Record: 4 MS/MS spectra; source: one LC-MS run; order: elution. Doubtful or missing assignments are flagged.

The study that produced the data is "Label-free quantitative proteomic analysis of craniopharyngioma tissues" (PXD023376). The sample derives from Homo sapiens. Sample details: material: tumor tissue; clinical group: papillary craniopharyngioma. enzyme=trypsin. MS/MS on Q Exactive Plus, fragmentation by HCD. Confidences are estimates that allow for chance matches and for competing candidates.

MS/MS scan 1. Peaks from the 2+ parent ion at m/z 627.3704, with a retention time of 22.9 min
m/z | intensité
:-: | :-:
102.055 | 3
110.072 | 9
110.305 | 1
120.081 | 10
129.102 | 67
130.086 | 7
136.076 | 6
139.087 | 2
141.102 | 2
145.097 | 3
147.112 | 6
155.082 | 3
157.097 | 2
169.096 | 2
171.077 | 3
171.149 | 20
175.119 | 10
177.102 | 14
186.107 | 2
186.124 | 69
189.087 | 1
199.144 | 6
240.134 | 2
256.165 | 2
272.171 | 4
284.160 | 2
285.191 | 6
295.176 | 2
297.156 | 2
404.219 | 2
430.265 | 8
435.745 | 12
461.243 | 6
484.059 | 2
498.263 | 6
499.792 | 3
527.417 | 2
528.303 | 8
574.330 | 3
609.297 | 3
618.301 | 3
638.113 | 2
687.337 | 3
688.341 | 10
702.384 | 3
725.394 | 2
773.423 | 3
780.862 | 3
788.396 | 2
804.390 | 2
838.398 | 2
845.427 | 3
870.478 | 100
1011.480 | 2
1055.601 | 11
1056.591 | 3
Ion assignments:
171.149	a2
175.119	y1
199.144	b2
256.165	b3
285.191	internal VGK
297.156	internal PAQ
404.219	y3
435.745	y8^2
461.243	y4
499.792	y9^2
528.303	y10^2
574.330	y5
702.384	y6
773.423	y7
870.478	y8
1055.601	y10
Proposed peptide: VVGKPAQLGTQR
Conf.: 0.99
Cleavages seen: 9 of 11; Source protein: 182 kDa tankyrase-1-binding protein (TNKS1BP1, Q9C0C2); Protein positions: 824-835; Species: Homo sapiens

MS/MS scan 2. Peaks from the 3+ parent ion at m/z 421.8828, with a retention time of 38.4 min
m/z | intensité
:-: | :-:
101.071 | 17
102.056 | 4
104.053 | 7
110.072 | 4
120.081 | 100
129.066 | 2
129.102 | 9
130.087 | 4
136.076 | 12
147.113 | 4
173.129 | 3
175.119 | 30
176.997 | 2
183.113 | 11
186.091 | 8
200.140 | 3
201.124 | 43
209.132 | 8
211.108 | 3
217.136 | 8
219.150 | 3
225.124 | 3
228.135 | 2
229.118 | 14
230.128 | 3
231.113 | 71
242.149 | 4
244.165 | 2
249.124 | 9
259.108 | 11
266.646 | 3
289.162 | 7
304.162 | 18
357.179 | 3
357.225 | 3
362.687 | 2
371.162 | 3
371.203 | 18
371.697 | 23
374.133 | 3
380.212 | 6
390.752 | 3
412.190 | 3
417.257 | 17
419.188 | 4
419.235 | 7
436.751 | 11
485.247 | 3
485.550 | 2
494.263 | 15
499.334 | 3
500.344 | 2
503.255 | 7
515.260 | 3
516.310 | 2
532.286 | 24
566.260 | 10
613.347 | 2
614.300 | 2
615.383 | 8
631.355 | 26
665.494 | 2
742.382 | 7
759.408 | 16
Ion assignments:
101.071	imm. Q
102.056	a1
120.081	imm. F
129.102	y1-18
130.087	y1-17
147.113	y1
200.140	internal QV-28
201.124	internal DL-28
209.132	y3^2
228.135	internal QV
229.118	internal DL
242.149	internal LQ
249.124	a2
259.108	b2-18
266.646	y4^2
357.179	internal DLQ
371.203	y6-18^2
371.697	y6-17^2
374.133	b3-18
380.212	y6^2
417.257	y3
436.751	y7^2
485.247	internal VDNR
494.263	y8^2
515.260	y4-17
532.286	y4
613.347	y5-18
631.355	y5
742.382	y6-17
759.408	y6
Proposed peptide: EFDLQVDNRK
Conf.: 0.99
Cleavages seen: 7 of 9; Source protein: Laminin subunit gamma-2 (LAMC2, Q13753); Protein positions: 957-966; Species: Homo sapiens

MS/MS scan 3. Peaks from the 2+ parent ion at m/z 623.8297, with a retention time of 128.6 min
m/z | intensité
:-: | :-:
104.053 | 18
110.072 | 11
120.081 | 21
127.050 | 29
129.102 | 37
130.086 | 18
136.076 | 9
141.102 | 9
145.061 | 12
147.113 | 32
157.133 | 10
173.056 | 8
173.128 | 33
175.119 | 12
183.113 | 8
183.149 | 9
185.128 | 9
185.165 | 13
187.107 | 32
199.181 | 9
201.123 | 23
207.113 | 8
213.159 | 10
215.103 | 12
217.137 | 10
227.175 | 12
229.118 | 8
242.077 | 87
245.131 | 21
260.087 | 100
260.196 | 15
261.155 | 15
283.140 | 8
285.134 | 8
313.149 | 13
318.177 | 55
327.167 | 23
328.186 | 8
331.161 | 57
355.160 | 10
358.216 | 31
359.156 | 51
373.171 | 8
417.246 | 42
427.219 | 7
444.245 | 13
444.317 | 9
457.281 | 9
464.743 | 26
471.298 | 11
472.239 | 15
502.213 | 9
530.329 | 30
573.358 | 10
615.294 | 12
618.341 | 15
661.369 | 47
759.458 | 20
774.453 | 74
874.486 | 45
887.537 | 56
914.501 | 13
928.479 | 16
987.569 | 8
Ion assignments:
129.102	y1-18
130.086	y1-17
145.061	a2
147.113	y1
173.056	b2
242.077	b3-18
260.087	b3
260.196	y2
355.160	b4-18
373.171	b4
444.317	y4
573.358	y5
759.458	y7
874.486	y8
987.569	y9
Proposed peptide: GDSLDSVEALIK
Conf.: 0.50
Lower-ranked matches: GDSLDSVEALLK - 0.50
Leucine and isoleucine cannot be told apart here.
Looks chimeric with: GSDVIIMLVGNK, 2+, precursor 623.35. Ions: y2 261.155, y3 318.177, b4 359.156, y4 417.246, b5 472.239, y5 530.329, y6 661.369, y7 774.453, y8 887.537

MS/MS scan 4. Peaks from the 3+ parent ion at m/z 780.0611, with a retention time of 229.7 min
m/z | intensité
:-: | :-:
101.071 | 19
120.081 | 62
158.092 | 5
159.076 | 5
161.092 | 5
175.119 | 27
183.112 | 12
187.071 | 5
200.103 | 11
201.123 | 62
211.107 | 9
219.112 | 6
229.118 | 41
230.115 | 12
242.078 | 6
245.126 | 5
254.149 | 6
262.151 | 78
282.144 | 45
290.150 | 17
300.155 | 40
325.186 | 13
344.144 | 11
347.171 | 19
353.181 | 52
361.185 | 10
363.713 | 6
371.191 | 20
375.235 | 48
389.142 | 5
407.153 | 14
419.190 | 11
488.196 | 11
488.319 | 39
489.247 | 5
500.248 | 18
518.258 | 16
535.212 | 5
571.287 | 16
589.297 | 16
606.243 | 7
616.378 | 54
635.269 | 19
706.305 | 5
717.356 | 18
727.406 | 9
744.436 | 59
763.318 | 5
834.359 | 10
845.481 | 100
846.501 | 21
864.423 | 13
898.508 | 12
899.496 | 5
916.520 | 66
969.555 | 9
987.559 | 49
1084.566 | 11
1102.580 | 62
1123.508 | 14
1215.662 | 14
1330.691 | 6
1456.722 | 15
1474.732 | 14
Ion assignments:
101.071	imm. Q
120.081	imm. F
158.092	y1-17
159.076	internal DA-28
175.119	y1
187.071	internal DA
200.103	internal AQ
201.123	a2
211.107	b2-18
219.112	internal AF
229.118	b2
230.115	internal TQ
245.126	y2-17
262.151	y2
282.144	b3-18
290.150	internal AAF
300.155	b3
344.144	internal DLD
347.171	internal FAQ
353.181	b4-18
361.185	internal AAFA
363.713	y6-18^2
371.191	b4
375.235	y3
407.153	internal FGSD
488.319	y4
500.248	b5-18
518.258	b5
571.287	b6-18
589.297	b6
616.378	y5
717.356	b7
727.406	y6-17
744.436	y6
845.481	y7
864.423	b8
898.508	y8-18
899.496	y8-17
916.520	y8
969.555	y9-18
987.559	y9
1084.566	y10-18
1102.580	y10
1123.508	b11
1215.662	y11
1330.691	y12
1456.722	y14-18
1474.732	y14
Proposed peptide: EVAAFAQFGSDLDAATQQLLSR
Conf.: 0.99
Cleavages seen: 19 of 21; Source protein: ATP synthase F(1) complex subunit alpha, mitochondrial (ATP5F1A, P25705); Protein positions: 442-463; Species: Homo sapiens